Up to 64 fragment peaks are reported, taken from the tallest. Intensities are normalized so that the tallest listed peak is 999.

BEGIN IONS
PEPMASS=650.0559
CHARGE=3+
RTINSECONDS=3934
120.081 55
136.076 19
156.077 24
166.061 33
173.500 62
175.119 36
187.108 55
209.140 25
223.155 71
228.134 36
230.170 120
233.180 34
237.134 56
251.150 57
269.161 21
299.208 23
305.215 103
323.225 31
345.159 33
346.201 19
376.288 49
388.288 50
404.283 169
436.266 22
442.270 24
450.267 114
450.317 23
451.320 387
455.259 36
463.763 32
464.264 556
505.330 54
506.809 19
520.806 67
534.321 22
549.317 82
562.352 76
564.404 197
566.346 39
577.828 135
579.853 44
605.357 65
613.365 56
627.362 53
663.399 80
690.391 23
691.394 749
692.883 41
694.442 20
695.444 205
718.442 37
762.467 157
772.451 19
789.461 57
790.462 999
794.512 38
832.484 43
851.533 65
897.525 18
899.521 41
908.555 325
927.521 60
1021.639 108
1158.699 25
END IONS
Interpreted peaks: 209.140: int. VH-CO | 223.155: int. HI-CO | 228.134: int. IGG | 237.134: int. VH | 251.150: int. HI | 305.215: cleaved tag | 345.159: int. GGVM | 376.288: a1+ | 404.283: b1+ | 451.320: y1+ | 455.259: b6-H2O++ | 464.264: b6++ | 505.330: b2+ | 520.806: b7++ | 549.317: b8++ | 562.352: b3+ | 564.404: y2+ | 577.828: b9++ | 579.853: y8++ | 627.362: b10++ | 663.399: a4+ | 691.394: b4+ | 692.883: b11++ | 695.444: y3+ | 762.467: a5+ | 772.451: b5-H2O+ | 790.462: b5+ | 794.512: y4+ | 851.533: y5+ | 899.521: a6+ | 908.555: y6+ | 927.521: b6+ | 1021.639: y7+ | 1158.699: y8+
Top candidate: [TMTpro]-VTGEVHIGGVMLK[TMTpro]
Estimated confidence: very strong
Modified residues: a TMTpro tag on the N-terminus and a TMTpro tag on K13 | Chemical formula: C75[13C]14H152N18[15N]4O23S | Calculated mass: 1947.1472 Da | Error: -0.7 ppm | Matched intensity: 81% | Cleavages seen: 12 of 12 | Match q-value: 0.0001 | From protein: FERM domain containing kindlin 2 (Fermt2, A0A8I6G699) | Observed mass: 1947.146 Da

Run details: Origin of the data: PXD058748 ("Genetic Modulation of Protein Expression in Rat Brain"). Sample organism: Rattus norvegicus. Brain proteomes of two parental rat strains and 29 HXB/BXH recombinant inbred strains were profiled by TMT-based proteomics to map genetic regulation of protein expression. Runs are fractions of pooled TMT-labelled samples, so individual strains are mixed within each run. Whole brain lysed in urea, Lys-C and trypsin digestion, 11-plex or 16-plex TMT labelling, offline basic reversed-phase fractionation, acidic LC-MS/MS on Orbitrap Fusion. The sample: material: whole brain. The protein sample was treated with trypsin for digestion. Fragmentation: HCD; instrument: Orbitrap Fusion.